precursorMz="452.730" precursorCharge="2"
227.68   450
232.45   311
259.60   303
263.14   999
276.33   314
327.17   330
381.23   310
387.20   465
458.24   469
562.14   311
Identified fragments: y2 +PF at 263.14, b4 at 387.20, b5 +A at 458.24, internal-AAPS at 327.17
Best hit: APFAAPSPF (confidence 75%)

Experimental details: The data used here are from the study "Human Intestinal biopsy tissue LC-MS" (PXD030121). The sample is from Homo sapiens. Proteomic analysis of colon biopsy tissue from ulcerative colitis patients, comparing responders and non-responders to infliximab, and severe versus mild disease without infliximab history. The aim is to identify candidate drug targets and predictors of non-response to infliximab. Conditions of this sample: material: colon biopsy tissue; clinical group: severe ulcerative colitis; treatment: none (no infliximab history). The protease here was trypsin. The spectra come from Orbitrap Exploris 480, and fragmentation was by HCD.